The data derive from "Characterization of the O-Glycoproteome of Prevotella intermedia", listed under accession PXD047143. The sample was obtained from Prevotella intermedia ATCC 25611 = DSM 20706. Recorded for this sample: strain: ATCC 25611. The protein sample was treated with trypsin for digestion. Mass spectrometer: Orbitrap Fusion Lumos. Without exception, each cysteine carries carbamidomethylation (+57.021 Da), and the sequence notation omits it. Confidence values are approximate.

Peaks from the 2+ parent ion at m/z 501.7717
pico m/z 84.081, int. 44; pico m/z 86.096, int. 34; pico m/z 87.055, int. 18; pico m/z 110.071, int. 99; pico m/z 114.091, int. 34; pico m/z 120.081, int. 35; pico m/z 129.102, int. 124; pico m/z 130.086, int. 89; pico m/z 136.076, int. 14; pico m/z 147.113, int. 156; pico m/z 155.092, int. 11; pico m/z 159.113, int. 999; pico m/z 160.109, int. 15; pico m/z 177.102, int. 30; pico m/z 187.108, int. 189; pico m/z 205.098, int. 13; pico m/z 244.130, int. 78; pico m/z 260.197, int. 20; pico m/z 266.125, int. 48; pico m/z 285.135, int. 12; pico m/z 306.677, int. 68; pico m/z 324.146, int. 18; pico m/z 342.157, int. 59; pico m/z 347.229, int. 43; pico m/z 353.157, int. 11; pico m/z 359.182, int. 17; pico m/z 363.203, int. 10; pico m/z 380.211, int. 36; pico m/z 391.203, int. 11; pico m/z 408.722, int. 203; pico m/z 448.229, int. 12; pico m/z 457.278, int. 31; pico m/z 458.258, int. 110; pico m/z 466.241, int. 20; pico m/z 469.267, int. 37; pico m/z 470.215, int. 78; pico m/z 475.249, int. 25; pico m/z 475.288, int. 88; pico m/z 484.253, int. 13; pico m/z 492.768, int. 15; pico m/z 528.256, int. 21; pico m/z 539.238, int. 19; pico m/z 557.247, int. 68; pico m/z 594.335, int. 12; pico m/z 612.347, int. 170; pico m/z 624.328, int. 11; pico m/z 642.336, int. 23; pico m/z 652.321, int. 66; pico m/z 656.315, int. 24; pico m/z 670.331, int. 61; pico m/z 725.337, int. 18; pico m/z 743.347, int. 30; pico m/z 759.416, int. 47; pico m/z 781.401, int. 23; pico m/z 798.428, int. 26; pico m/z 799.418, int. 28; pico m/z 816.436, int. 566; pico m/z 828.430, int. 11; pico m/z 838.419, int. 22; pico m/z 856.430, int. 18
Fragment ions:
147.113  y1
260.197  y2
347.229  y3
475.288  y4
612.347  y5
306.677  y5++
759.416  y6
380.211  y6++
816.436  y7
408.722  y7++
458.258  y8++
187.108  b2
244.130  b3
528.256  b5
656.315  b6
743.347  b7
856.430  b8
129.102  y1-H2O
130.086  y1-NH3
457.278  y4-H2O
594.335  y5-H2O
798.428  y7-H2O
799.418  y7-NH3
725.337  b7-H2O
838.419  b8-H2O
159.113  a2
492.768  parent-H2O++
177.102  internal-GF-CO
205.098  internal-GF
266.125  internal-HQ
285.135  internal-FH
342.157  internal-GFH
353.157  internal-HQS
466.241  internal-HQSL
470.215  internal-GFHQ
84.081  Imm-K-NH3
86.096  Imm-L/I
110.071  Imm-H
120.081  Imm-F
Proposed sequence: SVGFHQSLK [0.99]
Modified residues: none; Elemental formula: C45H71N13O13; Matched intensity: 88%; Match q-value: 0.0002; Observed mass: 1001.529 Da; Order taken from the database: none